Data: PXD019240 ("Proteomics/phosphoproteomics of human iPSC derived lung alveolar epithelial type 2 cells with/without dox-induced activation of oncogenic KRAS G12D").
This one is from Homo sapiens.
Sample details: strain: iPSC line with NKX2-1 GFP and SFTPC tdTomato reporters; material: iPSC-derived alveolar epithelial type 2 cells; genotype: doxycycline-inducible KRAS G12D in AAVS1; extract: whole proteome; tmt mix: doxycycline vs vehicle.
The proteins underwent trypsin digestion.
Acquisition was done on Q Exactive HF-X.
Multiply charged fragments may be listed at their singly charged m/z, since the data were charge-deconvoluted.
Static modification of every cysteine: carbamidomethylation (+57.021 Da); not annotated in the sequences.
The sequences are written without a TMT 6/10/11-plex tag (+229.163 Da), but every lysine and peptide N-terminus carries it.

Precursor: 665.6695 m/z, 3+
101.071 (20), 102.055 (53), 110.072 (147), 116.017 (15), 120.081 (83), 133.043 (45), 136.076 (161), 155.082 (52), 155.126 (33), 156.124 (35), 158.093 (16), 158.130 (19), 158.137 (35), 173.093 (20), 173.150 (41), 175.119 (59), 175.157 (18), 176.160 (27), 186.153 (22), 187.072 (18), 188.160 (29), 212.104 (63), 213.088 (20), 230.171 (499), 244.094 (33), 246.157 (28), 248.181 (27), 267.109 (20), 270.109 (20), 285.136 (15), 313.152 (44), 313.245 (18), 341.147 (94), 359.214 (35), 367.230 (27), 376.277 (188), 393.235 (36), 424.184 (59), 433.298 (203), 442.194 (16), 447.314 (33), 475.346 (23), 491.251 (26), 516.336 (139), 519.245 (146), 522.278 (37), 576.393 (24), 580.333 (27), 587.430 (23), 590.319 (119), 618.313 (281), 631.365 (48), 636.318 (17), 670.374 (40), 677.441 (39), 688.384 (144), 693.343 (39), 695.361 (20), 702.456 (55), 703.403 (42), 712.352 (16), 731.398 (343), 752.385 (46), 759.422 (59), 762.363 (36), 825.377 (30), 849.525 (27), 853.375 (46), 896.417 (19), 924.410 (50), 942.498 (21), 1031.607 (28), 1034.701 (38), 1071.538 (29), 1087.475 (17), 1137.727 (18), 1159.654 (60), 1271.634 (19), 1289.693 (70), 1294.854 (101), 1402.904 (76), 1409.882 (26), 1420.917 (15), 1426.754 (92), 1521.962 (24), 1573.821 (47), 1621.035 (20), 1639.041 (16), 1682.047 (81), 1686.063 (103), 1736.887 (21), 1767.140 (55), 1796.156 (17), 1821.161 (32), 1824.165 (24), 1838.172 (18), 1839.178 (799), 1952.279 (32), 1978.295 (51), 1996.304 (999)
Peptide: ECVLPGGETAGDM(ox)GK, probability 0.99
Modified residues: oxidation on M13
Molecular formula: C77[13C]8H141N19[15N]2O29S2
Error: +0.6 ppm
Intensity explained: 37%
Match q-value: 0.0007
Organism: Homo sapiens
What each peak is:
m/z 230.171: whole tag
m/z 731.398: b4
m/z 618.313: b3
m/z 433.298: y2
m/z 376.277: y1
m/z 519.245: b2
m/z 688.384: y5-CH4SO
m/z 516.336: y3-CH4SO
m/z 590.319: a3
m/z 341.147: PGGE internal
m/z 212.104: PGG internal
m/z 759.422: y6-CH4SO
m/z 102.055: immonium E
m/z 631.365: y4-CH4SO
m/z 752.385: y5
m/z 133.043: immonium C(cam)
m/z 703.403: a4
m/z 359.214: b1
m/z 244.094: GGE internal
m/z 1071.538: b8
m/z 580.333: y3
m/z 491.251: a2
m/z 942.498: b7
m/z 695.361: y4
m/z 442.194: PGGET internal